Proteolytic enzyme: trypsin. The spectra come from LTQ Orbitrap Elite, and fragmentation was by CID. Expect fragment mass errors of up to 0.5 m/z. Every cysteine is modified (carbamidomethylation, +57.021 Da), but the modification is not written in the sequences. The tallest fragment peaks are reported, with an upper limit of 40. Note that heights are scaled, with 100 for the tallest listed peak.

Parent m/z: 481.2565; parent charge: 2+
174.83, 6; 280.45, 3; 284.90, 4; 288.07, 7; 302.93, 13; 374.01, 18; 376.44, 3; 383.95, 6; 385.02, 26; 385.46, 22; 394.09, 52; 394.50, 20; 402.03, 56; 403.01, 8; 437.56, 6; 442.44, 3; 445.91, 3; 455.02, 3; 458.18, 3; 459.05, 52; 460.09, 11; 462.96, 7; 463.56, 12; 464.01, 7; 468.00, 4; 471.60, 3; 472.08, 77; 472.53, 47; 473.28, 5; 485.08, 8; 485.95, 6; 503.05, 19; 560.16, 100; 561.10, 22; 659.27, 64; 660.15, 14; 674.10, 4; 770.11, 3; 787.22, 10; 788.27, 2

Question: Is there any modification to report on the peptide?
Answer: No, none to report.

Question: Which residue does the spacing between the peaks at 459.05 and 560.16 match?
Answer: The residue matching the gap of 101.11 is threonine (T), residue mass 101.05.

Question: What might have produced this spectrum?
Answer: SSQVTGNLR, 0.99

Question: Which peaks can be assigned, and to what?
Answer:
- 280.45: y5^2+
- 284.90: b3-H2O
- 288.07: y2
- 302.93: b3
- 374.01: a4
- 385.02: b4-NH3 or y3-NH3
- 394.09: y7^2+
- 402.03: y3 or b4
- 437.56: y8^2+
- 459.05: y4
- 460.09: y4 isotope
- 472.08: precursor-H2O^2+
- 485.08: b5-H2O
- 503.05: b5
- 560.16: y5
- 561.10: y5 isotope
- 659.27: y6
- 660.15: y6 isotope
- 674.10: b7
- 787.22: y7 or b8

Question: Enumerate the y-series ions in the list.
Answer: y2, y4, y5, y6, y7 and y8.

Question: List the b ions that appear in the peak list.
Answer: b3, b5 and b7.

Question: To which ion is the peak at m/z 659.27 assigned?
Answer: m/z 659.27 is assigned as y6, that is, the last 6 residues (VTGNLR), charge 1+.